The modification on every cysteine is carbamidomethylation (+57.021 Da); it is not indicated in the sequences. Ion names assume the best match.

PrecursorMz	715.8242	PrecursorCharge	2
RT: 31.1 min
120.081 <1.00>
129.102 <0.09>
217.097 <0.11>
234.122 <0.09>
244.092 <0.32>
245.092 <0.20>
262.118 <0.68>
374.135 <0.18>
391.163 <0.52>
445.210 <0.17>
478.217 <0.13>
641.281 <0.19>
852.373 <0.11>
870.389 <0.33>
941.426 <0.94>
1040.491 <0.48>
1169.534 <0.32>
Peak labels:
478.217  y4
641.281  y5
870.389  y7
941.426  y8
1040.491  y9
262.118  b2
391.163  b3
129.102  y1-H2O
852.373  y7-H2O
245.092  b2-NH3
374.135  b3-NH3
234.122  a2
244.092  int NE
120.081  F immonium
Candidates:
#1 FNEVATQYSEDK | very high, 99%
Modified residues: none | Theoretical neutral mass: 1429.6361 Da | Precursor mass error: -1.6 ppm | Share of listed intensity explained: 90% | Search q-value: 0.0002 | Neutral mass: 1429.634 Da | Residues the ladder does not order: F1-N2, T6-Q7, S9-K12

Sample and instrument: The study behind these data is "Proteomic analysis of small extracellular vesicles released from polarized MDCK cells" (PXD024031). Species: Canis lupus familiaris. Protease used: trypsin. The spectra were recorded on Q Exactive.